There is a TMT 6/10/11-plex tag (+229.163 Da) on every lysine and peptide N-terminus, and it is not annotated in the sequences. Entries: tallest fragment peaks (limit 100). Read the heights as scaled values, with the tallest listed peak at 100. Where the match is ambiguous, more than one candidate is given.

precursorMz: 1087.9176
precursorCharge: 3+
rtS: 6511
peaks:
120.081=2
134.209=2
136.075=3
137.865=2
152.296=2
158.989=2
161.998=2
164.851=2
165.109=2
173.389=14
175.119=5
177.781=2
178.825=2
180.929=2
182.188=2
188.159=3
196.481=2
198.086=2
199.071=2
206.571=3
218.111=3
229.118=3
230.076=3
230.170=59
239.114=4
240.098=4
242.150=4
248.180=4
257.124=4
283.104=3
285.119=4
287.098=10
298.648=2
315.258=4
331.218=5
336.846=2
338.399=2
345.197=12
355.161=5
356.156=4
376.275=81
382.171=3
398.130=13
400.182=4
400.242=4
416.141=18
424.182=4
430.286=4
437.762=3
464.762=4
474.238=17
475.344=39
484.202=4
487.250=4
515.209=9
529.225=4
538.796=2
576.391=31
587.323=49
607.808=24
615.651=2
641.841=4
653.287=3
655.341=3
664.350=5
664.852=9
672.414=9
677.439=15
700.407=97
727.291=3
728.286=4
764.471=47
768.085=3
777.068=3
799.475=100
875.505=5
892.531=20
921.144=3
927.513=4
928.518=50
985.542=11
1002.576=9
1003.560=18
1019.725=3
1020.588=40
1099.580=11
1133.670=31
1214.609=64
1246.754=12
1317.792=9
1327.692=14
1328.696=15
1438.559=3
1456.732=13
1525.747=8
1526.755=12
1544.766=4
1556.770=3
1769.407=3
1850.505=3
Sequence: DELIVEGNDIESVSGSAALIQQSTTVK
How sure: confident
Modifications: only the fixed ones
Molecular formula: C134[13C]8H239N33[15N]2O51
Monoisotopic mass: 3260.7393 Da
Mass error: -2.6 ppm
Matched intensity: 79%
Protein match: Large ribosomal subunit protein uL6 (RpL9, P50882)
Location: 140-166
Protein's organism: Drosophila melanogaster
Observed mass: 3260.731 Da
Residues whose order the peaks leave open: S12-A17
What each peak is:
ion	m/z
VE internal	229.118
ND internal	230.076
cleaved tag	230.170
IQ internal	242.150
QQ internal	257.124
GND internal	287.098
b1	345.197
y1	376.275
VEGN internal	400.182
EGND internal	416.141
y6-H2O^2	437.762
b2	474.238
y2	475.344
y3	576.391
b3	587.323
a4	672.414
y4	677.439
b4	700.407
y5	764.471
b5	799.475
y6-NH3	875.505
y6	892.531
b6	928.518
b7	985.542
y7-H2O	1002.576
y7-NH3	1003.560
y7	1020.588
b8	1099.580
y8	1133.670
b9	1214.609
y9	1246.754
y10	1317.792
b10	1327.692
b10+i	1328.696
b11	1456.732
b12-H2O	1525.747
b12-H2O+i	1526.755

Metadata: The sample was prepared from Drosophila melanogaster. Recorded for this sample: run type: fraction series; strain: w1118; material: thorax (skeletal muscle), male; mixed conditions: age 1 week and 8 weeks; fraction: 8. Peptides were generated by digestion with trypsin. The spectra come from Orbitrap Fusion, and fragmentation was by HCD.